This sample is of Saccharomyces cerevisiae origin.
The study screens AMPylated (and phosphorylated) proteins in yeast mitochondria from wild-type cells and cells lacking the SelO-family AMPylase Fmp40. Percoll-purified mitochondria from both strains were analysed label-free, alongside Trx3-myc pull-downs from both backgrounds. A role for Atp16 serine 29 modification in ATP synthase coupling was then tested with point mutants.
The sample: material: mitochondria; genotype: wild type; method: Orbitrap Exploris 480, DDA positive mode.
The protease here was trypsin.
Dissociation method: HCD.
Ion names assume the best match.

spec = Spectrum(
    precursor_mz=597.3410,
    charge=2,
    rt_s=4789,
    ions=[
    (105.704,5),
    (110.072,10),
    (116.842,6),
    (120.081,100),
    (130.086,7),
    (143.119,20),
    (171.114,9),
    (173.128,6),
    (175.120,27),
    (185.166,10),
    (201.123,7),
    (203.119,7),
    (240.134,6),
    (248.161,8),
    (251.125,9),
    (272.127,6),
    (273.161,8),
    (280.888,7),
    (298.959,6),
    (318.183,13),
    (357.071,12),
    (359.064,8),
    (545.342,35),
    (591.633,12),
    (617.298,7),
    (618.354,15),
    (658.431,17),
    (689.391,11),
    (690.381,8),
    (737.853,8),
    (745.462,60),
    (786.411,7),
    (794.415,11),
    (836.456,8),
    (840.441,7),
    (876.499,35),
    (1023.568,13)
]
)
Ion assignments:
y1	175.120
y5	545.342
y6	658.431
y7	745.462
y8	876.499
y9	1023.568
b2	171.114
b3	318.183
a2	143.119
SI-CO internal	173.128
SI internal	201.123
immonium F	120.081
Rank 1: GLFMSIGSIIR (very strong)
Modified residues: none
Formula: C54H92N14O14S
Calculated mass: 1192.6638 Da
Precursor error: +3.0 ppm
Share of listed intensity explained: 62%
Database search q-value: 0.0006
Protein match: Protein MGR2 (MGR2, Q02889)
Cleavage: one end was not made by the enzyme
Residues the ladder does not order: G1-L2, G7-I10